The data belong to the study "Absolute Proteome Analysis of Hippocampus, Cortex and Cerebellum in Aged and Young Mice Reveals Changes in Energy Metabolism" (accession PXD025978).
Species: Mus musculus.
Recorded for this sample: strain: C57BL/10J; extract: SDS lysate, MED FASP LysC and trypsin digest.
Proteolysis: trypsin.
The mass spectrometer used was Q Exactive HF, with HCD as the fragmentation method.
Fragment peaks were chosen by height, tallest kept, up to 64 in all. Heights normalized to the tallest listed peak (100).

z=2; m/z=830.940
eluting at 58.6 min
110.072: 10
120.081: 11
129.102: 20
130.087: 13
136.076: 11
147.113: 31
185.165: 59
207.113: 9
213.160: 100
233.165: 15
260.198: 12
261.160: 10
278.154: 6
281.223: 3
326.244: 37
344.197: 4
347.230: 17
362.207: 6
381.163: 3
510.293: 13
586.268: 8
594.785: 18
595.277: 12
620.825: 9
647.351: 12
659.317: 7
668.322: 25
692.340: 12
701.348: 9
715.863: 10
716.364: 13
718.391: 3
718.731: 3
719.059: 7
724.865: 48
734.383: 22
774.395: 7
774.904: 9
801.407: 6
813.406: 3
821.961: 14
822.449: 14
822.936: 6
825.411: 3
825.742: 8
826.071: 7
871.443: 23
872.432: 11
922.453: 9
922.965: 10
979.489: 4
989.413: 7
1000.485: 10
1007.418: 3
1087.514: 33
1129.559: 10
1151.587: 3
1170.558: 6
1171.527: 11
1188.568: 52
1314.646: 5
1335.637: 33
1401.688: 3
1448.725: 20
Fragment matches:
147.113 y1+ +K
260.198 y2+ +I
347.230 y3+ +S
510.293 y4+ +Y
647.351 y5+ +H
734.383 y6+ +S
871.443 y7+ +H
1000.485 y8+ +E
1087.514 y9+ +S
1188.568 y10+ +T
594.785 y10++
1335.637 y11+ +F
668.322 y11++
1448.725 y12+ +L
724.865 y12++
774.395 y13++ +V
213.160 b2+ +LV
326.244 b3+ +L
1151.587 b10+
1314.646 b11+ +Y
1401.688 b12+ +S
701.348 b12++
129.102 y1-H2O+
130.087 y1-NH3+
1170.558 y10-H2O+
1171.527 y10-NH3+
586.268 y10-NH3++
659.317 y11-H2O++
715.863 y12-H2O++
692.340 b12-H2O++
185.165 a2+
233.165 int. LF-CO
261.160 int. LF
344.197 int. LFT-H2O
362.207 int. LFT
110.072 imm(H)
120.081 imm(F)
136.076 imm(Y)
716.364 y12-H2O++ 13C
774.904 y13++ 13C
Peptide: LVLFTSEHSHYSIK (confident, 99%)
Chemical formula: C77H117N19O22
Bond coverage: 13 of 13
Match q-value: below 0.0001
Protein: Glutamate decarboxylase 1 (Gad1, P48318)
Residues: 281-294
Observed mass: 1659.865 Da